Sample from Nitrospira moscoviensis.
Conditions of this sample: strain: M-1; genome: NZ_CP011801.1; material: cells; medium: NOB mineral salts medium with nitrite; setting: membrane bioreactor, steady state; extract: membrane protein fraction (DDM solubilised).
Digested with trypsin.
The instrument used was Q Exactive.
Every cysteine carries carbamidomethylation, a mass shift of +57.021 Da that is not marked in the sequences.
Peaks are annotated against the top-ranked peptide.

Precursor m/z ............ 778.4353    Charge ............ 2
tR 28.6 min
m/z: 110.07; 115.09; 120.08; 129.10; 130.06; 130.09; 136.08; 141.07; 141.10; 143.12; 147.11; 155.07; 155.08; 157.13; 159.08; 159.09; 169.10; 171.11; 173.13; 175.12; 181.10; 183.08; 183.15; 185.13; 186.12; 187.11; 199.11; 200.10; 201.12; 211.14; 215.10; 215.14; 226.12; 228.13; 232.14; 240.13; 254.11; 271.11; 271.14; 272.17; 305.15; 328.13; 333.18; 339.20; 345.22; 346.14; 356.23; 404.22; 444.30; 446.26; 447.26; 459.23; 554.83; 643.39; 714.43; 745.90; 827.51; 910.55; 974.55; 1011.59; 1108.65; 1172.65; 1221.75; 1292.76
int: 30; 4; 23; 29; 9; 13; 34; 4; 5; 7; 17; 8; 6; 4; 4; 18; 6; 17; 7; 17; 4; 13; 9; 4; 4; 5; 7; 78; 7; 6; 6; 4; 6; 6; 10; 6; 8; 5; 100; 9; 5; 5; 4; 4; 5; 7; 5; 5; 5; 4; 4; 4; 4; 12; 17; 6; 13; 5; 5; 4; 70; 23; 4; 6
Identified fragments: y1 = 175.12, y2 = 232.14, y3 = 345.22, y4 = 444.30, y6 = 643.39, y7 = 714.43, y8 = 827.51, y9 = 974.55, y11 = 1172.65, b2 = 200.10, b3 = 271.14, y9-CH4SO = 910.55, y10-CH4SO = 1011.59, y11-CH4SO = 1108.65, b2-NH3 = 183.08, b3-NH3 = 254.11, PTM[Oxidation]-H2O internal = 328.13, PTM[Oxidation] internal = 346.14, LPTM[Oxidation] internal = 459.23
Proposed peptides: {"AQALPTM[Oxidation]IAAQVIGR": 0.99}
Modified residues: oxidation on M7 | Chemical formula: C67H118N20O20S | Theoretical neutral mass: 1554.8552 Da | Mass error: +0.5 ppm | Matched intensity: 51% | Source protein: Cell shape-determining protein MreC (NITMOv2_0869, A0A0K2G8W5) | Protein positions: 115-129 | Neutral mass: 1554.856 Da